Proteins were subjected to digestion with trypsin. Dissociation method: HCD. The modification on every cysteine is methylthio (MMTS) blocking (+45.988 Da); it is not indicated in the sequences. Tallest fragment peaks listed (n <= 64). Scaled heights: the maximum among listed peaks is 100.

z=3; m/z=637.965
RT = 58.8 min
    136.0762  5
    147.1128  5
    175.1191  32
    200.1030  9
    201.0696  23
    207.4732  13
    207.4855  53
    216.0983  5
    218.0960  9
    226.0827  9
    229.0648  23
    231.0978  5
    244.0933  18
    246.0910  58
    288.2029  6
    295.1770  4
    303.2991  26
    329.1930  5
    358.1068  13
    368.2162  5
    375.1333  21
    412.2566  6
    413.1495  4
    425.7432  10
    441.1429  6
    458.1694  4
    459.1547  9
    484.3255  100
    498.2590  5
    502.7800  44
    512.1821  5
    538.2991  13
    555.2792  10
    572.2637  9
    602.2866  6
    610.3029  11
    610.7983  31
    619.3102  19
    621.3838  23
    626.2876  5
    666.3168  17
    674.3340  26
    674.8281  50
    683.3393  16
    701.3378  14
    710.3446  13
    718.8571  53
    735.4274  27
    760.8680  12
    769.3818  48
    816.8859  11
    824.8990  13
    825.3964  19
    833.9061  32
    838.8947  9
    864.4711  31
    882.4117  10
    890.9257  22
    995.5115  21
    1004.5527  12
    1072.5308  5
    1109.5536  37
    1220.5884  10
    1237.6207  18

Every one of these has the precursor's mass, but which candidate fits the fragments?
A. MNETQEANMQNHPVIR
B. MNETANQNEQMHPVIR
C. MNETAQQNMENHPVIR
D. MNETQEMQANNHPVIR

Final answer: C, MNETAQQNMENHPVIR.

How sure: 99%
Peak annotations: y(1) +R = 175.1191 | y(2) +I = 288.2029 | y(4) +PV = 484.3255 | y(5) +H = 621.3838 | y(6) +N = 735.4274 | y(6)²⁺ = 368.2162 | y(7) +E = 864.4711 | y(8) +M = 995.5115 | y(8)²⁺ = 498.2590 | y(9) +N = 1109.5536 | y(9)²⁺ = 555.2792 | y(10) +Q = 1237.6207 | y(10)²⁺ = 619.3102 | y(11)²⁺ +Q = 683.3393 | y(12)²⁺ +A = 718.8571 | y(13)²⁺ +T = 769.3818 | y(14)²⁺ +E = 833.9061 | y(15)²⁺ +N = 890.9257 | b(2) +MN = 246.0910 | b(3) +E = 375.1333 | y(10)-NH3 = 1220.5884 | y(10)-H2O²⁺ = 610.3029 | y(10)-NH3²⁺ = 610.7983 | y(11)-H2O²⁺ = 674.3340 | y(11)-NH3²⁺ = 674.8281 | y(12)-NH3²⁺ = 710.3446 | y(13)-NH3²⁺ = 760.8680 | y(14)-H2O²⁺ = 824.8990 | y(14)-NH3²⁺ = 825.3964 | y(15)-NH3²⁺ = 882.4117 | b(2)-NH3 = 229.0648 | b(3)-NH3 = 358.1068 | b(4)-H2O = 458.1694 | b(4)-NH3 = 459.1547 | a(2) = 218.0960 | internal-AQ = 200.1030 | internal-NE-CO = 216.0983 | internal-NE-H2O = 226.0827 | internal-ET = 231.0978 | internal-NE = 244.0933